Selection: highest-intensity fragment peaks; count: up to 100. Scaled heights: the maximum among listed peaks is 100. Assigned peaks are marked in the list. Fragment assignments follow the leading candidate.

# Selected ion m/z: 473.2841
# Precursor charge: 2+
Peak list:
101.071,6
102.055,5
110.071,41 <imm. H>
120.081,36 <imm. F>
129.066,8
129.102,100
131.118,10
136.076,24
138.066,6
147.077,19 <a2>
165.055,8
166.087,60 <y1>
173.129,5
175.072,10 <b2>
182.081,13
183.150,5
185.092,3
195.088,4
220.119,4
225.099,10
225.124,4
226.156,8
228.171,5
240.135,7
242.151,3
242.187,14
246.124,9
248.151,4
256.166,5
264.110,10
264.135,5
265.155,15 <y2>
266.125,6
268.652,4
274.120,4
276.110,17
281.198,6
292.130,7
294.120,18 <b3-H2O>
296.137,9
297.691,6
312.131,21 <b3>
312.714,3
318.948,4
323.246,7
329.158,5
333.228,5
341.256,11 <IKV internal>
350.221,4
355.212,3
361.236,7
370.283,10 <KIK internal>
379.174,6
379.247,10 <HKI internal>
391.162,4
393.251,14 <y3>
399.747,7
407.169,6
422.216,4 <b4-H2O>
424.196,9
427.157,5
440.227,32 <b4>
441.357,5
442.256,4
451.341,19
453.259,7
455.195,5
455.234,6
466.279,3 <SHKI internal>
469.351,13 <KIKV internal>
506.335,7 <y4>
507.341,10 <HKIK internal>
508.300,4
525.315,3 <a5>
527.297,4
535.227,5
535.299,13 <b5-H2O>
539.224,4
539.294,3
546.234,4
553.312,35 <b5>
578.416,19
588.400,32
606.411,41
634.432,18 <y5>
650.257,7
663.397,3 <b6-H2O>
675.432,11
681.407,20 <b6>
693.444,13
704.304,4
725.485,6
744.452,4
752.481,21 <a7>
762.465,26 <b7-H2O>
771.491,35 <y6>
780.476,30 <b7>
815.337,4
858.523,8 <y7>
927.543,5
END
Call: SSHKIKVF
Certainty: very likely
Runners-up: -
Chemical formula: C44H72N12O11
Monoisotopic mass: 944.5444 Da
Precursor error: +9.8 ppm
Explained intensity: 46%
Cleavages seen: 7 of 7
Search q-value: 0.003
Measured neutral mass: 944.554 Da
Specificity: one end was not made by the enzyme

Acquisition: Sample source (organism): Caenorhabditis elegans. Sample conditions: strain: syp-4::ha(ie29); gfp::cosa-1(meIs8); genotype: HA-tagged SYP-4, GFP-tagged COSA-1; material: meiotic nuclei from germline; time: young adult (48 hours after L1); medium: peptone-enriched nematode growth medium with E. coli OP50; treatment: bait: anti-HA antibody (SYP-4::HA); extract: anti-HA immunoprecipitation, in-gel digestion. Digestion of the proteins employed chymotrypsin.